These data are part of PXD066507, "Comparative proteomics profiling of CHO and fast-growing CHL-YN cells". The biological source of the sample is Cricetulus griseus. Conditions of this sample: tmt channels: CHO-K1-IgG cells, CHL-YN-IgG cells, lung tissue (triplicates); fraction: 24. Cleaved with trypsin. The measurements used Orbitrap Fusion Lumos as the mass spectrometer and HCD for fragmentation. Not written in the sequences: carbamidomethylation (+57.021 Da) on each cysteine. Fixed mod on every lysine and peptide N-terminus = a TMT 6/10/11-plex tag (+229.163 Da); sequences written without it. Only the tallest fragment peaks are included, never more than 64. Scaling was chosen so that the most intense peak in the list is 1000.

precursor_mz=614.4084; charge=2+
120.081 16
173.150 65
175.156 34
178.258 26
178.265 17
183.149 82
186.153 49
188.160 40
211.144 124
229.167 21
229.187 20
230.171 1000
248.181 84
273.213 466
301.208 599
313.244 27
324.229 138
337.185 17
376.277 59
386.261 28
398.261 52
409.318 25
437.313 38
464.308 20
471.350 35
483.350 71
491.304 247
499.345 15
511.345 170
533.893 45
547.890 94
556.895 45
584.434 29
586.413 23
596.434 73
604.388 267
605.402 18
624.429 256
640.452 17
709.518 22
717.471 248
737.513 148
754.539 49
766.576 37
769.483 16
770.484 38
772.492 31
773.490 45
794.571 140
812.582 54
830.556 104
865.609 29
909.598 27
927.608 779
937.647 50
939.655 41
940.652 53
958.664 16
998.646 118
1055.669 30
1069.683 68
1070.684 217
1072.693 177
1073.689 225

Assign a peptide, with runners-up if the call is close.
APLLLKD
P(correct): 99%

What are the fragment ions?
tag ion at 230.171 | y6 at 927.608 | b1 at 301.208 | a1 at 273.213 | y3 at 604.388 | b4 at 624.429 | y4 at 717.471 | y2 at 491.304 | b3 at 511.345 | b5 at 737.513 | int(PLLLK) at 794.571 | int(PLL) at 324.229 | int(PL) at 211.144 | y5 at 830.556 | b6 2+ at 547.890 | int(PL-CO) at 183.149 | a4 at 596.434 | a3 at 483.350 | b2 at 398.261 | int(PLLL) at 437.313 | int(LK) at 471.350 | int(LLK) at 584.434 | y6-H2O at 909.598 | a5 at 709.518 | y6 2+ at 464.308 | precursor-H2O 2+ at 605.402

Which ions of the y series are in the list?
y2, y3, y4, y5 and y6.

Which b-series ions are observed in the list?
b1, b2, b3, b4, b5 and b6.

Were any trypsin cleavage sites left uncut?
No cut occurred after K6, so the count is 1.

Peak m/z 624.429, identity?
m/z 624.429 is assigned as b4, that is, the first 4 residues (APLL), charge 1+.